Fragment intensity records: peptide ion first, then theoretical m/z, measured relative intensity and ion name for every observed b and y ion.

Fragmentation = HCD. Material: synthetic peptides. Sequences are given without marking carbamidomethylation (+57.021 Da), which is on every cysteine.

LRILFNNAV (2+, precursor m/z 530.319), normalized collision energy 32
  871.51  100.0 b7
  757.47  91.0 b6
  496.36  65.0 b4
  643.43  49.0 b5
  436.26  27.0 b7++
  942.55  24.0 b8
  471.78  23.0 b8++
  118.09  17.0 y1
  189.12  16.0 y2
  270.19  13.0 b2
  383.28  11.0 b3
  379.24  9.0 b6++
  303.17  2.0 y3
  322.22  2.0 b5++
  248.68  1.0 b4++

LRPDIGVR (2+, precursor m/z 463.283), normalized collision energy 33
  444.29  100.0 y4
  656.37  96.0 y6
  482.27  73.0 b4
  175.12  41.0 y1
  652.38  31.0 b6
  270.19  27.0 b2
  328.69  20.0 y6++
  751.45  16.0 b7
  559.32  8.0 y5
  406.74  7.0 y7++
  331.21  6.0 y3
  595.36  6.0 b5
  326.69  3.0 b6++
  274.19  1.0 y2
  298.18  1.0 b5++

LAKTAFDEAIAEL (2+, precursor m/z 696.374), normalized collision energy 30
  947.48  100.0 b9
  474.25  43.0 b9++
  1060.57  32.0 b10
  876.45  28.0 b8
  1131.60  24.0 b11
  485.31  19.0 b5
  185.13  17.0 b2
  261.14  17.0 y2
  332.18  16.0 y3
  438.73  15.0 b8++
  132.10  14.0 y1
  530.79  11.0 b10++
  632.38  11.0 b6
  747.40  10.0 b7
  414.27  6.0 b4
  1260.65  6.0 b12
  566.31  5.0 b11++
  445.27  2.0 y4

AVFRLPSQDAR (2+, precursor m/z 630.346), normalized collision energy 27
  246.16  100.0 y2
  1014.54  75.0 b9
  673.33  11.0 y6
  175.12  6.0 y1
  474.28  5.0 b4
  786.41  5.0 y7
  587.37  4.0 b5
  1085.57  3.0 b10
  171.11  2.0 b2
  507.77  1.0 b9++
  899.51  1.0 b8

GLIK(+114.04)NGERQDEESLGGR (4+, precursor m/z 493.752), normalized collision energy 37
  289.16  100.0 y3
  489.28  40.0 y5
  402.25  34.0 y4
  175.12  16.0 y1
  171.11  10.0 b2
  618.32  8.0 y6
  723.83  8.0 y13++
  232.14  6.0 y2
  666.81  5.0 y12++
  201.63  4.0 y4++
  284.20  4.0 b3
  526.33  3.0 b4
  844.90  3.0 y14++
  601.30  2.0 y15+++
  613.32  2.0 b10++
  677.84  2.0 b11++
  747.36  2.0 y7
  573.78  1.0 y10++
  990.45  1.0 y9

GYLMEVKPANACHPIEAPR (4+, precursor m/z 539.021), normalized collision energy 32
  666.83  100.0 y12++
  682.39  56.0 y6
  607.30  43.0 y16+++
  221.09  23.0 b2
  667.82  21.0 b12++
  730.88  21.0 y13++
  645.00  17.0 y17+++
  341.70  14.0 y6++
  582.78  12.0 y10++
  472.25  11.0 y4
  343.21  10.0 y3
  618.30  10.0 y11++
  175.12  9.0 y1
  334.18  9.0 b3
  780.41  9.0 y14++
  563.62  7.0 y15+++
  699.35  7.0 y18+++
  819.45  7.0 y7
  844.93  7.0 y15++
  444.89  6.0 y12+++
  487.59  6.0 y13+++
  490.24  6.0 y8++
  979.48  6.0 y8
  272.17  4.0 y2
  410.23  4.0 y7++
  520.61  3.0 y14+++
  841.41  3.0 b15++
  1050.51  3.0 y9
  1332.65  3.0 y12

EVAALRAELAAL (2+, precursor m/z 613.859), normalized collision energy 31
  1024.58  100.0 b10
  203.14  98.0 y2
  132.10  75.0 y1
  998.60  74.0 y10
  953.54  47.0 b9
  840.46  43.0 b8
  1095.62  43.0 b11
  229.12  33.0 b2
  477.27  28.0 b9++
  927.56  23.0 y9
  856.53  20.0 y8
  512.79  16.0 b10++
  743.44  15.0 y7
  300.16  13.0 b3
  274.18  11.0 y3
  420.73  10.0 b8++
  711.41  8.0 b7
  371.19  7.0 b4
  640.38  6.0 b6
  387.26  4.0 y4
  484.28  2.0 b5
  548.31  2.0 b11++

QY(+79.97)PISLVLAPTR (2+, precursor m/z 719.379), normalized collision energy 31
  1066.66  100.0 y10
  856.53  56.0 y8
  372.10  37.0 b2
  656.41  36.0 y6
  557.34  35.0 y5
  373.22  29.0 y3
  444.26  27.0 y4
  769.49  22.0 y7
  533.83  8.0 y10++
  969.61  8.0 y9
  175.12  3.0 y1
  469.15  3.0 b3
  582.23  3.0 b4
  1309.69  3.0 y11
  655.35  1.0 y11++
  782.35  1.0 b6

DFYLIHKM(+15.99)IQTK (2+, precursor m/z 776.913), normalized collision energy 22
  901.49  100.0 y7
  426.17  70.8 b3
  719.40  70.8 y11++
  539.25  66.7 b4
  764.43  45.8 y6
  703.86  41.7 b11++
  248.16  37.5 y2
  1014.58  37.5 y8
  645.87  33.3 y10++
  564.33  29.2 y9++
  636.34  29.2 y5
  789.39  29.2 b6
  263.10  25.0 b2
  652.33  25.0 b5
  653.34  25.0 b10++
  1305.67  20.8 b10
  376.22  16.7 y3
  917.49  16.7 b7
  507.79  12.5 y8++
  1127.66  12.5 y9
  1177.61  12.5 b9
  147.11  8.3 y1
  451.25  8.3 y7++
  489.30  8.3 y4